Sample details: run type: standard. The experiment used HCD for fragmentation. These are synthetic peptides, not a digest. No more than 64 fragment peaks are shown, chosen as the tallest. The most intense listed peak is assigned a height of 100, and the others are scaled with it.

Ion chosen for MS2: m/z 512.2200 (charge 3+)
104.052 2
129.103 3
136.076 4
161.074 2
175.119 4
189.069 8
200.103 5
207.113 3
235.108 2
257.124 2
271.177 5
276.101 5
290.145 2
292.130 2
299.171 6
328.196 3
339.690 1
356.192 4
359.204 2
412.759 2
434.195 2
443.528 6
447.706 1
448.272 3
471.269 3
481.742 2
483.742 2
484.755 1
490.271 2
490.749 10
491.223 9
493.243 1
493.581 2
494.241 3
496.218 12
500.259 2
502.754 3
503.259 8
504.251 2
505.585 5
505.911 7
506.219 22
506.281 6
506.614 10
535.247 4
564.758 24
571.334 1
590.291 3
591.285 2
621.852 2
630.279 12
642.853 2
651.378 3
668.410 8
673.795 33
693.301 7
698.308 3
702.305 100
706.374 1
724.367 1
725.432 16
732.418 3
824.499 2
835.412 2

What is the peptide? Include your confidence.
- MGSMFSSRMTEDR - 0.99

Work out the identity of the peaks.
175.119 y(1); 290.145 y(2); 447.706 y(7)^2; 491.223 y(8)^2; 564.758 y(9)^2; 630.279 y(10)^2; 673.795 y(11)^2; 702.305 y(12)^2; 189.069 b(2); 276.101 b(3); 693.301 y(12)-18^2; 161.074 a(2); 506.219 precursor-18^3; 207.113 int(FS-28); 235.108 int(FS); 104.052 M immonium